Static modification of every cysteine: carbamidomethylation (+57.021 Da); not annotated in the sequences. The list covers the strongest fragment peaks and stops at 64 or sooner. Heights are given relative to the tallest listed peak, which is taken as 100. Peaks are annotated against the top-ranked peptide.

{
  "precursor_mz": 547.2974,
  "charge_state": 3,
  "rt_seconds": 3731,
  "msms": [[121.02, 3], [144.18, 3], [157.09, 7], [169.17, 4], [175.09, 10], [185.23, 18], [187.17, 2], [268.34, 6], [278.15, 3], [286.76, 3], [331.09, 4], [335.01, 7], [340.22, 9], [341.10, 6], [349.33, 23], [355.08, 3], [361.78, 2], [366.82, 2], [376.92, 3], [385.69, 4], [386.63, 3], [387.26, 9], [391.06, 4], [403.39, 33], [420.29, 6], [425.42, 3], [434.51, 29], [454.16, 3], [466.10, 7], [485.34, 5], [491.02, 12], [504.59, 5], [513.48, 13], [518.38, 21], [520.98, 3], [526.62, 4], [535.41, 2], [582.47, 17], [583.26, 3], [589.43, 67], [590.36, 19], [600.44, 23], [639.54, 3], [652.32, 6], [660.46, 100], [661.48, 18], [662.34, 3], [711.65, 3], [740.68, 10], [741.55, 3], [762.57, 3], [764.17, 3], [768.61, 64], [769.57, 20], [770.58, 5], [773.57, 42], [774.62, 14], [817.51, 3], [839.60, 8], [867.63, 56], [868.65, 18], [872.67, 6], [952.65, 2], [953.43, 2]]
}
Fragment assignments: y(3) at 403.39 | y(4) at 518.38 | y(5) at 589.43 | y(6) at 660.46 | y(7) at 773.57 | y(7)^2+ at 387.26 | y(8) at 872.67 | y(10)^2+ at 520.98 | b(5) at 513.48 | b(6) at 600.44 | b(7)^2+ at 349.33 | b(8) at 768.61 | b(9) at 867.63 | b(9)^2+ at 434.51 | b(10)^2+ at 491.02 | b(11)^2+ at 526.62 | b(6)-H2O at 582.47 | y(5) M+1 at 590.36 | y(6) M+1 at 661.48 | b(8) M+1 at 769.57 | y(7) M+1 at 774.62 | b(9) M+1 at 868.65
Top hit: DRGALSPAVIAADVER [99%]
Molecular formula: C69H118N22O24
Monoisotopic mass: 1638.8689 Da
Share of listed intensity explained: 76%
Backbone bonds with an ion: 9 of 15
From protein: Outer membrane protein assembly factor BamA (bamA, B7KZG8)
Residues: 122-137
Stretches of unproven order: D1-L5, V14-R16

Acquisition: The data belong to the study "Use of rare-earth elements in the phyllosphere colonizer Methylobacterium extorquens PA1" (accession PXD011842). Organism: Methylorubrum extorquens PA1. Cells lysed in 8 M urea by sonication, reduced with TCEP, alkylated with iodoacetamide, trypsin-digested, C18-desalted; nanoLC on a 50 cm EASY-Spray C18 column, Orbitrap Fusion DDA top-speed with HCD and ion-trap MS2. Sample details: strain: PA1; material: bacterial cells. Digestion was done with trypsin. Instrument = Orbitrap Fusion; fragmentation = HCD. The fragment scans are low resolution (about ±0.5 m/z).